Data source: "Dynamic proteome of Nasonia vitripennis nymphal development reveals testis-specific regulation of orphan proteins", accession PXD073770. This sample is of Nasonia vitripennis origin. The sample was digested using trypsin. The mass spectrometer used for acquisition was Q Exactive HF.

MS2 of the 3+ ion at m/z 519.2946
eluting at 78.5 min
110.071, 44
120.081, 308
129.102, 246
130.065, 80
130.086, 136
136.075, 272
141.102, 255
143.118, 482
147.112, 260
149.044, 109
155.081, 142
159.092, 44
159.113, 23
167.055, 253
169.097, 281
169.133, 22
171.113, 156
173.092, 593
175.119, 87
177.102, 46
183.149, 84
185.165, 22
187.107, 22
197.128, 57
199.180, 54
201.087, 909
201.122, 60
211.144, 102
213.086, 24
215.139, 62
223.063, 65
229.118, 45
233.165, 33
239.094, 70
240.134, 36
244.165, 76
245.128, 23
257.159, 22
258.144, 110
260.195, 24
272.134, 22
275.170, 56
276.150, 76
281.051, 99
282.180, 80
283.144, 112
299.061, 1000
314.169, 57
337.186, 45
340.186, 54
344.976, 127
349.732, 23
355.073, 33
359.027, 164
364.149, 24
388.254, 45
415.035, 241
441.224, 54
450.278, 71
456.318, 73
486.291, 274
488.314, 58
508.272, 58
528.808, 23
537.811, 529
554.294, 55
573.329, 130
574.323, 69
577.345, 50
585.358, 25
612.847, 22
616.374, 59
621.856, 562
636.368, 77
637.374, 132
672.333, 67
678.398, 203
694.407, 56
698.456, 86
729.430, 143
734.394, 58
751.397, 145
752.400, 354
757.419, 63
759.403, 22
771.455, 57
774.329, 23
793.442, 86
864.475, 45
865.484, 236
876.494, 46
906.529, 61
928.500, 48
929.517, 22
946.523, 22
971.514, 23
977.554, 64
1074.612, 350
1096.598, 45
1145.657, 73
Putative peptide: none found
Precursor neutral mass: 1554.862 Da